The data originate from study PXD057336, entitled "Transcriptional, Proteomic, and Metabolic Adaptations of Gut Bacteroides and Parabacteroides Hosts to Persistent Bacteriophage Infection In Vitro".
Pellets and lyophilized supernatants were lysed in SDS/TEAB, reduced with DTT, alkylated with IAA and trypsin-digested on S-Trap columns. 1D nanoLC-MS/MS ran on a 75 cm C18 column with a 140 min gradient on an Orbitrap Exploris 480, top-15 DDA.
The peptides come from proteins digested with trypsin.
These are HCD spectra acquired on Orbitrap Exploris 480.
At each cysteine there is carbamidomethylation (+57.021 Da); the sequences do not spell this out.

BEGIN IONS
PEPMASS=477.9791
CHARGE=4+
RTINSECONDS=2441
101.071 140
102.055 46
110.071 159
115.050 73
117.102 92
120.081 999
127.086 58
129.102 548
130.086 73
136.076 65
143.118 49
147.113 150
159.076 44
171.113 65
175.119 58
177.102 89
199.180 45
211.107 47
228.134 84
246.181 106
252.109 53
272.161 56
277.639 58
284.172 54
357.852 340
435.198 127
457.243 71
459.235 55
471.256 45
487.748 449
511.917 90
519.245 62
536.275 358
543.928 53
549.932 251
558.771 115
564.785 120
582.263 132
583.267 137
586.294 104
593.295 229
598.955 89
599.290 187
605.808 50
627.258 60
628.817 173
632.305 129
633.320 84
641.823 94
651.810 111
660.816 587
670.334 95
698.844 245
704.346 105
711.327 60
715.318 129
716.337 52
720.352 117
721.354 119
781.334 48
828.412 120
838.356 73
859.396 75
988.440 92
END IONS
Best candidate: GGFGGHGGPGGPGGRPGGFGGGR (99%)
Chemical formula: C81H117N31O24
Share of listed intensity explained: 49%
Backbone bonds with an ion: 14 of 22
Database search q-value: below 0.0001
Precursor neutral mass: 1907.887 Da
Peak labels: 110.071: immonium H | 115.050: b2 | 120.081: immonium F | 175.119: y1 | 252.109: internal GGH | 357.852: y12^3 | 459.235: y10^2 | 487.748: y11^2 | 511.917: y18^3 | 536.275: y12^2 | 549.932: y20^3 | 564.785: y13^2 | 593.295: y14^2 | 598.955: y21^3 | 599.290: y21^3 iso1 | 627.258: b8 | 641.823: y15^2 | 651.810: b16^2 | 670.334: y16^2 | 698.844: y17^2 | 704.346: y8 | 781.334: b10 | 838.356: b11
Likely interfering peptide: DRYFQSGTNDVK (3+, m/z 477.23): 147.113: y1 | 246.181: y2 | 435.198: b3 | 582.263: b4 | 633.320: y6 | 720.352: y7